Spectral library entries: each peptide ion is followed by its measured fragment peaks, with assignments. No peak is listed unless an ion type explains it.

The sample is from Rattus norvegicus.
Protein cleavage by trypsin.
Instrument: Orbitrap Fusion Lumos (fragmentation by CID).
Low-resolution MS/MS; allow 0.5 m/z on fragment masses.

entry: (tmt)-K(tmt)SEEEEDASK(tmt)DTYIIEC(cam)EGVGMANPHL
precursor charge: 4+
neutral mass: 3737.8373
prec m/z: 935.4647
m/z (Th)	height	ion
366.24	122	y3
480.32	78	y4
653.55	242	b7^2
682.37	89	y6
734.29	367	b13^3
739.39	366	y7
740.38	143	y7 isotope
771.97	648	b14^3
809.72	406	b15^3
838.35	119	y8
839.30	79	y8 isotope
852.72	662	b16^3
895.53	343	y9
896.52	157	y9 isotope
906.02	182	b17^3
911.07	85	b10^2
949.10	272	b18^3
968.00	533	b19^3
968.61	258	b11^2
1001.17	856	b20^3
1020.16	686	b21^3
1063.81	228	b22^3
1087.59	999	b23^3
1100.78	213	b13^2
1125.44	477	b24^3
1157.41	376	b14^2
1184.62	123	y11
1213.88	308	b15^2
1217.93	93	y20^2
1278.41	252	b16^2
1313.58	110	y12
1413.76	227	b18-H2O^2
How sure: secure

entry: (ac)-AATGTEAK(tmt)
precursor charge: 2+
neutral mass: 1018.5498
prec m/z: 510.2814
m/z (Th)	height	ion
286.15	13	b3
325.08	12	b4-H2O
359.20	27	y1-NH3
376.22	201	y1
418.20	95	y6^2
444.22	50	b5
447.30	308	y2
453.74	60	y7^2
501.26	999	p-H2O^2
555.13	132	b6-H2O
573.21	149	b6
576.29	46	y3
644.20	175	b7
645.19	12	b7 isotope
677.34	24	y4
734.38	37	y5
How sure: secure

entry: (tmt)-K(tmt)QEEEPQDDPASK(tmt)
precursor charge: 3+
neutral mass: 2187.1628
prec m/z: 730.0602
m/z (Th)	height	ion
376.28	39	y1
463.29	77	y2
464.25	21	y2 isotope
487.27	95	b4^2
534.31	38	y3
543.96	140	y8^2
551.80	316	b5^2
587.43	26	b1
600.48	56	b6^2
613.38	23	y4-H2O
631.39	999	y4
632.40	235	y4 isotope
664.56	150	b7^2
721.79	326	b8^2
724.24	97	p-H2O^3
746.41	199	y5
747.36	67	y5 isotope
770.70	111	b9-H2O^2 or b9-NH3^2
779.35	847	b9^2
828.06	24	b10^2
861.45	71	y6
862.47	30	y6 isotope
973.62	55	b4
1086.60	139	y8
1087.58	45	y8 isotope
1102.62	195	b5
1103.59	107	b5 isotope
How sure: secure